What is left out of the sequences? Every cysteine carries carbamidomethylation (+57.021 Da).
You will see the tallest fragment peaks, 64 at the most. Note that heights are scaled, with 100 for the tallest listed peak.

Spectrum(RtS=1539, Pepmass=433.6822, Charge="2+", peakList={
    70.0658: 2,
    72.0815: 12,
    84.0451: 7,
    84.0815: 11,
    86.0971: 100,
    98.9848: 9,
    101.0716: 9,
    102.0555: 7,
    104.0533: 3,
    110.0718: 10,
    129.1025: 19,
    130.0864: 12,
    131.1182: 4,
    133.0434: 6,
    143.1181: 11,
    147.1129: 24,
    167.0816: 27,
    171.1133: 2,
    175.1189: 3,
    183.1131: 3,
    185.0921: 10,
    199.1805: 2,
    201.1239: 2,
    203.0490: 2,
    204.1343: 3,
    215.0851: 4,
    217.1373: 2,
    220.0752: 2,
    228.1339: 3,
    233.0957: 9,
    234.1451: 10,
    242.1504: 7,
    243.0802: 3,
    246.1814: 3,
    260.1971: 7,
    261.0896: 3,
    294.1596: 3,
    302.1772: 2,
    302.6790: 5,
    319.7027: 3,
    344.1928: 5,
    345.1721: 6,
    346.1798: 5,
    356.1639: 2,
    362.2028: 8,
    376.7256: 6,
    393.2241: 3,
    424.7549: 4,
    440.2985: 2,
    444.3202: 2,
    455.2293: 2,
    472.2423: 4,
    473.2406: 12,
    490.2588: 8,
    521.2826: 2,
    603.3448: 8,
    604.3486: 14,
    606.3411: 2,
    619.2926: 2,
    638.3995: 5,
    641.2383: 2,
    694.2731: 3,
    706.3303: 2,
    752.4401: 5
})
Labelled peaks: y1 +K = 147.1129, y2 +L = 260.1971, y5 +EDD = 619.2926, y6 +S = 706.3303, y1-H2O = 129.1025, y1-NH3 = 130.0864, y4-H2O = 472.2423, a1 = 133.0434, a2 = 220.0752, immonium E-H2O = 84.0451, immonium K-NH3 = 84.0815, immonium L/I = 86.0971, immonium E = 102.0555
Possible peptides:
  CSEDDLK | very strong
Modified residues: only the fixed ones; Molecular formula: C33H55N9O16S; Matched intensity: 42%; Cleavages seen: 4 of 6; Protein match: RNA-binding protein 28 (Rbm28, Q8CGC6); Location: 125-131; Precursor neutral mass: 865.350 Da
Apparently also in the isolation window: LNGHVVVK (2+), giving b2 = 228.1339, y2 = 246.1814, y4 = 444.3202, b5 = 521.2826, y6 = 638.3995, y7 = 752.4401

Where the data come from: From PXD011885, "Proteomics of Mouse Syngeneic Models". Sample: Mus musculus. The sample: strain: EMT6; tumor type: breast cancer; extract: membrane-enriched fraction. Enzyme used for proteolysis: trypsin. Measured on Q Exactive (HCD).